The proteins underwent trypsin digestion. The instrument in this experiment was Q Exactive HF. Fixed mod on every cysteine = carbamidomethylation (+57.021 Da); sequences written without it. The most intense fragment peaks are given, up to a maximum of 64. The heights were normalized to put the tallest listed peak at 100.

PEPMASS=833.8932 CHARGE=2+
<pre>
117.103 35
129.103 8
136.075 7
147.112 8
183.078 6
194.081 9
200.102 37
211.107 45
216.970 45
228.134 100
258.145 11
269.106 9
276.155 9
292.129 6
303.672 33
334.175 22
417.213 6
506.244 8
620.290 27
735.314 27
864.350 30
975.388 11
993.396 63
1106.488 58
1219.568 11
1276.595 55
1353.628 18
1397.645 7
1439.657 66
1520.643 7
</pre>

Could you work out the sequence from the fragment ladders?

The neutral mass of the precursor (m/z 833.8932, 2+) is 1665.772 Da.

The y ladder begins at 19.018 (water plus a proton) and is read from the C-terminus:
y1 147.112: +128.094 = K
y2 276.155: +129.043 = E
y4 506.244: +230.089 = maybe E + T, or M + V; order not shown
y5 620.290: +114.046 = N
y6 735.314: +115.024 = D
y7 864.350: +129.036 = E
y8 993.396: +129.046 = E
y9 1106.488: +113.092 = L/I
y10 1219.568: +113.080 = L/I
y11 1276.595: +57.027 = G
y12 1439.657: +163.062 = Y
The whole peptide (MH+) lies 227.12 above the last y ion, matching maybe A + R, or L/I + N, or Q + V; order not shown

Result: <gap 227.12>YGLLEEDN<gap 230.089>EK, incomplete where a mass is shown. Any L could be I.

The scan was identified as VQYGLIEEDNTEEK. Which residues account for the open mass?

VQ accounts for the 227.12 gap (calc. 227.127).
TE accounts for the 230.089 gap (calc. 230.090).
Total: 1665.773 Da calculated, 1665.772 Da from the precursor.

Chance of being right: 0.99
Ion assignments:
m/z 147.112: y1
m/z 276.155: y2
m/z 506.244: y4
m/z 620.290: y5
m/z 735.314: y6
m/z 864.350: y7
m/z 993.396: y8
m/z 1106.488: y9
m/z 1219.568: y10
m/z 1276.595: y11
m/z 1439.657: y12
m/z 228.134: b2
m/z 129.103: y1-H2O
m/z 258.145: y2-H2O
m/z 975.388: y8-H2O
m/z 211.107: b2-NH3
m/z 292.129: internal QY
m/z 334.175: internal YGL
m/z 136.075: immonium Y